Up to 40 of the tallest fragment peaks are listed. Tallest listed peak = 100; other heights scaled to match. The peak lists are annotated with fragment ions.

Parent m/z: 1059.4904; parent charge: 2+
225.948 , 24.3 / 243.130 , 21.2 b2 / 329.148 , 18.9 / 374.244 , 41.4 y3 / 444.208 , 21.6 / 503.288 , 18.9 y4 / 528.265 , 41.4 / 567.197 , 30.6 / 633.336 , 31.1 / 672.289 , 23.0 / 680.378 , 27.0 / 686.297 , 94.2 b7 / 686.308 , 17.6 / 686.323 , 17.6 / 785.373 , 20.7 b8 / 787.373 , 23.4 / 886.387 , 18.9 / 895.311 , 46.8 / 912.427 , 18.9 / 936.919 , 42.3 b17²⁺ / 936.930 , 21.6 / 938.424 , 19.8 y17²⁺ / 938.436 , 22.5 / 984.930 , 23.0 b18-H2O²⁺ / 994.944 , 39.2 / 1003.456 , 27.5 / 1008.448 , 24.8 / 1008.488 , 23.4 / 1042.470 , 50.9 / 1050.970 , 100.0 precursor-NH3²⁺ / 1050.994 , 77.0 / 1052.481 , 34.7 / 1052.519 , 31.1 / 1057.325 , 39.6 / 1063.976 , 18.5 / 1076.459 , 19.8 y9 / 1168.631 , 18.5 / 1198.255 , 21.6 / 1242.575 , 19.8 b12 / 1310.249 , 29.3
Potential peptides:
  IEAGAEDVKEAEDEEEKNL [0.90]
Modified residues: none
Molecular formula: C87H140N22O39
Calculated mass: 2116.9648 Da
Bonds covered: 8 of 18
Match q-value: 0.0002
Protein: Translational activator of cytochrome c oxidase 1 (Taco1, Q8K0Z7)
Protein positions: 208-226
Species: Mus musculus
Precursor neutral mass: 2116.966 Da
Stretches of unproven order: I1-E2, A3-D7, K9-E10, A11-E12, D13-E15, N18-L19

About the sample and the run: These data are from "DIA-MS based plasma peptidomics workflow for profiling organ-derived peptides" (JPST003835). The sample material stems from Mus musculus. The study builds a DIA-MS peptidomics workflow for mouse plasma, using organ-derived peptides to make empirical spectral libraries. Peptide extracts from plasma and eleven organs were acquired by DDA and DIA, used to build libraries, and then applied to plasma DIA data. Experimental condition: material: kidney; extract: endogenous peptide extract. Which protease was used? None; the peptides were measured undigested. The spectra were recorded on timsTOF HT.